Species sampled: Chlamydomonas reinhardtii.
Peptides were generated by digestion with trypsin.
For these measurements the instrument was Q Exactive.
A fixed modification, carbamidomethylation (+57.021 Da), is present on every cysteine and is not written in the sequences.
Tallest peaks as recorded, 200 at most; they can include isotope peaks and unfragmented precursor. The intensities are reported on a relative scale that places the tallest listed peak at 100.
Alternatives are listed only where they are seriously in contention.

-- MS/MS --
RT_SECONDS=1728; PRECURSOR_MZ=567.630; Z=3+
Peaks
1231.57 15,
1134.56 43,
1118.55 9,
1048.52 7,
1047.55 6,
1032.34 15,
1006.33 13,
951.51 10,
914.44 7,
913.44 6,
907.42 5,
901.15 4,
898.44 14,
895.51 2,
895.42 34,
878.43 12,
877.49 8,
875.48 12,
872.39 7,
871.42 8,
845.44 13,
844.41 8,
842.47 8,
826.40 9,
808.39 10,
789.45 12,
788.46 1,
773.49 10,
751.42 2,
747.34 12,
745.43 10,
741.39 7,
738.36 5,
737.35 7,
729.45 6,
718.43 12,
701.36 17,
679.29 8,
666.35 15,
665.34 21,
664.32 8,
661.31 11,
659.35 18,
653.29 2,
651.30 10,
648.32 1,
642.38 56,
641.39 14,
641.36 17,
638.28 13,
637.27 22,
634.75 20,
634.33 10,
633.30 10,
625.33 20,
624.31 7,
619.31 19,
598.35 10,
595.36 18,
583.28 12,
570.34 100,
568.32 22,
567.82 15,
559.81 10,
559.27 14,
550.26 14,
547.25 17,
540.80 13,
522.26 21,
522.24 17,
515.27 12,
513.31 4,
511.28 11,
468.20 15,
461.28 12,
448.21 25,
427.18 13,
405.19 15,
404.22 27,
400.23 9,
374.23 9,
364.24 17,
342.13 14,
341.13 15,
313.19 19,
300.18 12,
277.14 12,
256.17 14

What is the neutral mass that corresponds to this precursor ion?
Subtract 1.00728 from the m/z and multiply the result by 3: 1699.868 Da.

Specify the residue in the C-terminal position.
It is glutamine (Q).

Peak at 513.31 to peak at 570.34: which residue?
Subtraction gives 57.03, which matches the residue mass of glycine (G) (57.02).

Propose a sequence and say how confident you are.
SPAQQAATASFAGLPRQ
Reliability: secure

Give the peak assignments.
400.23 → y3
513.31 → y4
570.34 → y5
641.39 → y6
875.48 → y8
1047.55 → y10
559.81 → y11^2+
659.35 → y13^2+
583.28 → b6
826.40 → b9
913.44 → b10
515.27 → y10-H2O^2+
737.35 → b8-H2O
808.39 → b9-H2O
895.42 → b10-H2O
738.36 → b8-H2O M+1

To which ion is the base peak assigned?
m/z 570.34 = y5; the last 5 residues (GLPRQ), charge 1+.